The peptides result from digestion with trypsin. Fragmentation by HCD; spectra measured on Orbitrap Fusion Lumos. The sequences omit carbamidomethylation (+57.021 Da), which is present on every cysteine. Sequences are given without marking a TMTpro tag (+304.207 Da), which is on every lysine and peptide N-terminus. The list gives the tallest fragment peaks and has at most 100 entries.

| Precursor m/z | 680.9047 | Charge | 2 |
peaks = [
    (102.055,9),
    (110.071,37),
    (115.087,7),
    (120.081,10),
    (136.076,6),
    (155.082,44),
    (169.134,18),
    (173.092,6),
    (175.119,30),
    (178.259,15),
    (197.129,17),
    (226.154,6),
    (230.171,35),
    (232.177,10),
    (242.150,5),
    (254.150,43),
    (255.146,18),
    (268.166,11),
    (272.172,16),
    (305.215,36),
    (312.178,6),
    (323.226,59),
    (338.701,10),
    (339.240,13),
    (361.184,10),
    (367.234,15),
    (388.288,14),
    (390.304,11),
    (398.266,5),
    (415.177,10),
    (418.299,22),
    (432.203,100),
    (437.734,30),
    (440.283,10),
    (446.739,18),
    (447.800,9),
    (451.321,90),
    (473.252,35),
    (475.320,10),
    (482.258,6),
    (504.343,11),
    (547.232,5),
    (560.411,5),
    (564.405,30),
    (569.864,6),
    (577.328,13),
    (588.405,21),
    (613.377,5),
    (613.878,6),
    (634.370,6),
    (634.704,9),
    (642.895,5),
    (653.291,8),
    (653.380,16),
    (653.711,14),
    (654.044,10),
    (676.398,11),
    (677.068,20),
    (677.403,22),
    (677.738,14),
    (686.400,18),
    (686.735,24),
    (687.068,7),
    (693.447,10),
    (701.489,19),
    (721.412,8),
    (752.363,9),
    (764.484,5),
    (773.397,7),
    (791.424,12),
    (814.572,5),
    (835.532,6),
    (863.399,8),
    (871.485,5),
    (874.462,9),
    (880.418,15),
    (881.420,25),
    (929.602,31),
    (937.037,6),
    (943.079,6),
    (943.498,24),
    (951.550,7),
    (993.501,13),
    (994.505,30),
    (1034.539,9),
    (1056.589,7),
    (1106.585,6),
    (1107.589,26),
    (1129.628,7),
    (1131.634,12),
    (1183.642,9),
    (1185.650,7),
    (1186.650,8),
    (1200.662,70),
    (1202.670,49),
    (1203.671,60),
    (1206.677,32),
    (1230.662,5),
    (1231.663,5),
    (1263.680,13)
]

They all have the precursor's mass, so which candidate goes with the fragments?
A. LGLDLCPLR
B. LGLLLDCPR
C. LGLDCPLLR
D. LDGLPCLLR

B.

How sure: 99%
Peak labels:
175.119	y1+
272.172	y2+
432.203	y3+
547.232	y4+
773.397	y6+
943.498	y8+
418.299	b1+
475.320	b2+
588.405	b3+
701.489	b4+
814.572	b5+
929.602	b6+
255.146	y2-NH3+
415.177	y3-NH3+
390.304	a1+
560.411	a3+
305.215	intact tag